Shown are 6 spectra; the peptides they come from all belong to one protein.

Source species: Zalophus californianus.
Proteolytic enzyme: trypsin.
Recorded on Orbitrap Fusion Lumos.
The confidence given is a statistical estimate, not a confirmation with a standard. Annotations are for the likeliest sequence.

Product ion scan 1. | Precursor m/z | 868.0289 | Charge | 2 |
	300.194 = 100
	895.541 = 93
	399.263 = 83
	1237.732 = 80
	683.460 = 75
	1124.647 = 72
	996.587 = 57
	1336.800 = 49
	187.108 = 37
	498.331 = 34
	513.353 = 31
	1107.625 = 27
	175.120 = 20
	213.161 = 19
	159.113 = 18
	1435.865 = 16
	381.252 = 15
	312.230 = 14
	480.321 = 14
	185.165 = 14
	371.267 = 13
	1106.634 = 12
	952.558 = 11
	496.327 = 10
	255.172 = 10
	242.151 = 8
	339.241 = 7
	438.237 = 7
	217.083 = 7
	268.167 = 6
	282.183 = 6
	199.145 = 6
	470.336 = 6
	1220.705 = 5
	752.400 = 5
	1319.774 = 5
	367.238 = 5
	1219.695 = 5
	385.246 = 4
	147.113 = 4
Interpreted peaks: 175.120 (y1 +R); 513.353 (y4 +PIK); 683.460 (y6 +GI); 895.541 (y8 +PD); 996.587 (y9 +T); 1124.647 (y10 +Q); 1237.732 (y11 +I); 1336.800 (y12 +V); 1435.865 (y13 +V); 187.108 (b2 +SV); 300.194 (b3 +I); 399.263 (b4 +V); 498.331 (b5 +V); 1319.774 (b13); 496.327 (y4-NH3); 1106.634 (y10-H2O); 1107.625 (y10-NH3); 1220.705 (y11-NH3); 282.183 (b3-H2O); 381.252 (b4-H2O); 480.321 (b5-H2O); 159.113 (a2); 371.267 (a4); 470.336 (a5); 185.165 (int VI-CO); 199.145 (int VV); 213.161 (int VI); 242.151 (int IQ); 268.167 (int GIP); 312.230 (int VIV); 339.241 (int PIK)
Proposed sequence: SVIVVIQTPDGIPIKR
Probability correct: 0.99

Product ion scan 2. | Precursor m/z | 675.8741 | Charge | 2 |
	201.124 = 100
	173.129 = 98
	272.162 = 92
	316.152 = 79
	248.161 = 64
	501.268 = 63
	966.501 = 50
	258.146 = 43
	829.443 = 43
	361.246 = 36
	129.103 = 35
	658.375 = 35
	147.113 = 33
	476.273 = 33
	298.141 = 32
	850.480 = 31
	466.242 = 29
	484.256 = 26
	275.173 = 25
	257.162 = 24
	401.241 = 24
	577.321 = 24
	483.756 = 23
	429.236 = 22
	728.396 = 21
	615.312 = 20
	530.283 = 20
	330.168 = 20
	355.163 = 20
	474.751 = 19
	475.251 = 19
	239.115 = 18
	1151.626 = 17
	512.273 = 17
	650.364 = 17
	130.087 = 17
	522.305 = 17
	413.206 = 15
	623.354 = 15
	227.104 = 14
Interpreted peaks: 147.113 (y1 +K); 275.173 (y2 +Q); 501.268 (y4 +PE); 615.312 (y5 +N); 728.396 (y6 +L); 829.443 (y7 +T); 966.501 (y8 +H); 483.756 (y8^2); 201.124 (b2 +TV); 272.162 (b3 +A); 522.305 (b5 +IH); 623.354 (b6 +T); 850.480 (b8 +LN); 129.103 (y1-H2O); 130.087 (y1-NH3); 257.162 (y2-H2O); 258.146 (y2-NH3); 474.751 (y8-H2O^2); 530.283 (b10-NH3^2); 173.129 (a2); 227.104 (int PE); 239.115 (int HT); 355.163 (int PEQ); 466.242 (int HTLN); 475.251 (y8-H2O^2 M+1); 484.256 (y8^2 M+1)
Proposed sequence: TVAIHTLNPEQK
Probability correct: 0.99

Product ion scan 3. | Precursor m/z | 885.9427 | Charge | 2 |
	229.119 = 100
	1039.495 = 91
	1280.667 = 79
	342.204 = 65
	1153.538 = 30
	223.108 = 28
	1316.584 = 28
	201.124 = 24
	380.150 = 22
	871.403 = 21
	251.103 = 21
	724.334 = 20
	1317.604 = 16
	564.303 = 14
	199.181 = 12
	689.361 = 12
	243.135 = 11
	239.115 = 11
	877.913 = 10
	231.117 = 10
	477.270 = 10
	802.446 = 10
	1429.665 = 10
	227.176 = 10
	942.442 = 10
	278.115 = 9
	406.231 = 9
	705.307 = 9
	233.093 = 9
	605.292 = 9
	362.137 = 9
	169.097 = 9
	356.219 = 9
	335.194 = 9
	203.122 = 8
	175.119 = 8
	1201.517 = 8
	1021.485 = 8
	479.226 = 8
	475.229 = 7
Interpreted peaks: 335.194 (y3 +TSK); 406.231 (y4 +A); 477.270 (y5 +A); 564.303 (y6 +S); 724.334 (y7 +C[Carbamidomethyl]); 871.403 (y8 +F); 942.442 (y9 +A); 1039.495 (y10 +P); 1153.538 (y11 +N); 229.119 (b2 +VE); 342.204 (b3 +L); 1021.485 (y10-H2O); 201.124 (a2); 169.097 (int PA); 199.181 (int LL-CO); 227.176 (int LL); 243.135 (int EL); 278.115 (int YN); 356.219 (int ELL)
Proposed sequence: VELLYNPAFC[Carbamidomethyl]SAATSK
Probability correct: 0.99

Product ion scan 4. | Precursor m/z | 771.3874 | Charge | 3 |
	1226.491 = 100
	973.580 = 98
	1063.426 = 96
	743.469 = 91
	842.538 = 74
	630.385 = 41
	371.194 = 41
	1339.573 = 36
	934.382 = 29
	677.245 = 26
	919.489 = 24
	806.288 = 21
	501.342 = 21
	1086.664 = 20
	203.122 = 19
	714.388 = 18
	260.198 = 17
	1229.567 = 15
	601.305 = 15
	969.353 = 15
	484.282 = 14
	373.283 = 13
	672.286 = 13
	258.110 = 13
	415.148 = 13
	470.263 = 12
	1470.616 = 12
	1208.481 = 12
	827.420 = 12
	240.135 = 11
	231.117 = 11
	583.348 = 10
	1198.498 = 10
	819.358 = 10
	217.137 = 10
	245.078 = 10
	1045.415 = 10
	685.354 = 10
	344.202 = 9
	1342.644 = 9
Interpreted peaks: 260.198 (y2 +IK); 373.283 (y3 +I); 501.342 (y4 +Q); 630.385 (y5 +E); 743.469 (y6 +I); 842.538 (y7 +V); 973.580 (y8 +M); 1086.664 (y9 +I); 672.286 (b6); 819.358 (b7 +F); 934.382 (b8 +D); 1063.426 (b9 +E); 1226.491 (b10 +Y); 1339.573 (b11 +I); 1470.616 (b12 +M); 240.135 (b2-H2O); 1045.415 (b9-H2O); 1208.481 (b10-H2O); 1198.498 (a10); 203.122 (int MV-CO); 231.117 (int MV); 245.078 (int DE); 258.110 (int EQ); 344.202 (int IMV); 371.194 (int IEQ); 415.148 (int PSDD); 470.263 (int VIEQ); 484.282 (int IEQI); 677.245 (int PSDDFD)
Proposed sequence: KEPSDDFDEYIMVIEQIIK
Probability correct: 0.99

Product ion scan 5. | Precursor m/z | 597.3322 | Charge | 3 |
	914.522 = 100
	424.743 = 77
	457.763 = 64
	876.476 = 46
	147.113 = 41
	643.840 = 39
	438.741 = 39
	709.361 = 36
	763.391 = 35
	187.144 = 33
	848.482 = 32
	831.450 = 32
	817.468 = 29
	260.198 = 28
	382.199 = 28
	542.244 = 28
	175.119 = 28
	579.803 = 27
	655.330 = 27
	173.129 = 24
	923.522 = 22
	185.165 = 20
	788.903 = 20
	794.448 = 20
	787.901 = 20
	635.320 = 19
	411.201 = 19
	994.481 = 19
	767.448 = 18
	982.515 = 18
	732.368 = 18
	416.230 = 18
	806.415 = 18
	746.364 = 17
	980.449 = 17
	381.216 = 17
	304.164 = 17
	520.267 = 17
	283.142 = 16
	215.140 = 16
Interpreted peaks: 147.113 (y1 +K); 260.198 (y2 +L); 187.144 (y3^2 +I); 817.468 (y7); 914.522 (y8 +P); 457.763 (y8^2); 831.450 (y14^2); 763.391 (b6); 382.199 (b6^2); 876.476 (b7 +L); 438.741 (b7^2); 579.803 (b10^2 +PGQ); 643.840 (b11^2 +Q); 709.361 (b12^2 +M); 746.364 (b6-NH3); 635.320 (b11-NH3^2); 848.482 (a7); 283.142 (int PGQ); 411.201 (int PGQQ); 520.267 (int ERPH); 542.244 (int PGQQM); 655.330 (int PGQQMI)
Proposed sequence: KDERPHLPGQQMILK
Probability correct: 0.99

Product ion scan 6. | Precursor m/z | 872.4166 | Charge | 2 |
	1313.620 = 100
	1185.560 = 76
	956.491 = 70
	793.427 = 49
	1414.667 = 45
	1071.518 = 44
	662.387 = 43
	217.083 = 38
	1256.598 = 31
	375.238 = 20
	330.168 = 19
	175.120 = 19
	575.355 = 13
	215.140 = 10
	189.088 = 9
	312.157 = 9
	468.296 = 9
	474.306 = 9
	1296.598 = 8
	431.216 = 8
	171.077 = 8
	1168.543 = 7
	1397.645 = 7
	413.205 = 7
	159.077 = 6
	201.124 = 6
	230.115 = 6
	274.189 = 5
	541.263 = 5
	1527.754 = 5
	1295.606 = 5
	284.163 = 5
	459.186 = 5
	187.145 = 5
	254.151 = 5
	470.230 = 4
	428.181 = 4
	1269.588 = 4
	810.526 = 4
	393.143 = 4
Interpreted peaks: 175.120 (y1 +R); 274.189 (y2 +V); 375.238 (y3 +T); 474.306 (y4 +V); 575.355 (y5 +T); 662.387 (y6 +S); 793.427 (y7 +M); 956.491 (y8 +Y); 1071.518 (y9 +D); 1185.560 (y10 +N); 1256.598 (y11 +A); 1313.620 (y12 +G); 1414.667 (y13 +T); 1527.754 (y14 +L); 217.083 (b2 +TD); 330.168 (b3 +L); 431.216 (b4 +T); 1168.543 (y10-NH3); 1295.606 (y12-H2O); 1296.598 (y12-NH3); 1397.645 (y13-NH3); 312.157 (b3-H2O); 413.205 (b4-H2O); 470.230 (b5-H2O); 541.263 (b6-H2O); 189.088 (a2); 159.077 (int TG); 187.145 (int LT-CO); 201.124 (int TV); 215.140 (int LT); 230.115 (int TGA); 393.143 (int NDY)
Proposed sequence: TDLTGANDYMSTVTVR
Probability correct: 0.99

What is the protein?
Complement C3 (C3, A0A6J2C6Z1).